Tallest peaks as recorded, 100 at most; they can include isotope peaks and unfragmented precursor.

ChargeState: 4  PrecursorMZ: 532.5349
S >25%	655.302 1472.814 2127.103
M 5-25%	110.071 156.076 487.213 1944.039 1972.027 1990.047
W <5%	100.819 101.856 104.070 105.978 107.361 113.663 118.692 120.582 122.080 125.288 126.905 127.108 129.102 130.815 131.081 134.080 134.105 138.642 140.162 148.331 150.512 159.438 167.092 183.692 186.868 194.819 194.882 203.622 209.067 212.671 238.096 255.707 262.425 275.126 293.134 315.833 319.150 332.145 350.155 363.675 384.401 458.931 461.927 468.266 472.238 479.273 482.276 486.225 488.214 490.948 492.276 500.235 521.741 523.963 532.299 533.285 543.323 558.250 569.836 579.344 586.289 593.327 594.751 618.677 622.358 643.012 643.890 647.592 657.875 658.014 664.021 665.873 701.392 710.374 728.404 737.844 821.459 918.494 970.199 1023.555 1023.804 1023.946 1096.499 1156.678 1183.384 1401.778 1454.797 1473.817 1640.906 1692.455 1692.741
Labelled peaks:
156.076	y(1) +H
293.134	y(2) +H
350.155	y(3) +G
487.213	y(4) +H
558.250	y(5) +A
655.302	y(6) +P
363.675	y(7) 2+ +A
486.225	y(10) 2+ +SSA
521.741	y(11) 2+ +A
618.677	y(18) 3+
479.273	b(9) 2+
543.323	b(10) 2+ +K
1156.678	b(11) +A
622.358	b(12) 2+ +S
665.873	b(13) 2+ +S
1401.778	b(14) +A
701.392	b(14) 2+
1472.814	b(15) +A
523.963	b(16) 3+ +P
1640.906	b(17) +A
593.327	b(18) 3+ +H
1972.027	b(20) +GH
658.014	b(20) 3+
275.126	y(2)-H2O
332.145	y(3)-H2O
918.494	y(18)-H2O 2+
569.836	b(11)-H2O 2+
1454.797	b(15)-H2O
728.404	b(15)-NH3 2+
131.081	a(2)
1944.039	a(20)
2127.103	precursor
500.235	int PAHGH
110.071	H immonium
488.214	y(4) iso1
1473.817	b(15) iso1
Candidate sequences: {"SADKRSKALKASSAAPAHGHH": "99%"}
Molecular formula: C89H147N33O28
Error: +0.5 ppm
Matched intensity: 76%
Species: Bos taurus
Order taken from the database: S1-D3, K4-L9

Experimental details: Taxonomy: Bos taurus. Protease treatment was omitted before the peptides were measured.